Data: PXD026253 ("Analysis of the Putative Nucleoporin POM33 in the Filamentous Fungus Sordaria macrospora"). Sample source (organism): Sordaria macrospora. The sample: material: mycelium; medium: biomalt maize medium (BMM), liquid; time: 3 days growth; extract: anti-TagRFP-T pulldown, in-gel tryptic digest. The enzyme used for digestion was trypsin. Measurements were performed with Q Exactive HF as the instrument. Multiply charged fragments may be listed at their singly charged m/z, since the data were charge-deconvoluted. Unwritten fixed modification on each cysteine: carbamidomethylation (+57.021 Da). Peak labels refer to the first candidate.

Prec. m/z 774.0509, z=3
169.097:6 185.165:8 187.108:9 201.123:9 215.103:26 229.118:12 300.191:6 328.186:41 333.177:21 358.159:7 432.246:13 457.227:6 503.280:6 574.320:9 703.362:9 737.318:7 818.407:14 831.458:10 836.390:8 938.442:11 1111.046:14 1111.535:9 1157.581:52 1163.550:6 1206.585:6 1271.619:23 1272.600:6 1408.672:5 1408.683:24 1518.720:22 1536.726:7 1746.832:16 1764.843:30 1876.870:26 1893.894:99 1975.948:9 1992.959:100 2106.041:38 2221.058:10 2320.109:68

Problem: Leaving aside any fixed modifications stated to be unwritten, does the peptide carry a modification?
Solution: No, none to report.

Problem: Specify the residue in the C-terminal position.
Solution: Lysine, written K.

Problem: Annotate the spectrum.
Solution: 333.177 [y3]; 432.246 [y4]; 503.280 [y5]; 574.320 [y6]; 703.362 [y7]; 831.458 [y8]; 1157.581 [y11]; 1271.619 [y12]; 1408.683 [y13]; 1536.726 [y14]; 818.407 [y15^2+]; 1764.843 [y16]; 1893.894 [y17]; 1992.959 [y18]; 2106.041 [y19]; 2221.058 [y20]; 1111.046 [y20^2+]; 215.103 [b2]; 328.186 [b3]; 1746.832 [b15]; 1518.720 [y14-H2O]; 1876.870 [y17-NH3]; 938.442 [y17-H2O^2+]; 1975.948 [y18-NH3]; 187.108 [a2]; 300.191 [a3]; 201.123 [internal-DI-CO]; 229.118 [internal-DI]; 358.159 [internal-VEE]; 457.227 [internal-DIVE]

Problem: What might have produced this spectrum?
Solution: VDIVEEVQHNPNDKEAAVGEK
Probability: 99%
Lower-ranked matches: nothing close

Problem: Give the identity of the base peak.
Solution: Ion: y18. m/z: 1992.959. Corresponds to the last 18 residues (VEEVQHNPNDKEAAVGEK), charge 1+.

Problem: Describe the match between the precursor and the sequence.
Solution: Expected m/z 774.0520; deviation -1.5 ppm.

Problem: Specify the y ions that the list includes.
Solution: y3, y4, y5, y6, y7, y8, y11, y12, y13, y14, y15, y16, y17, y18, y19 and y20.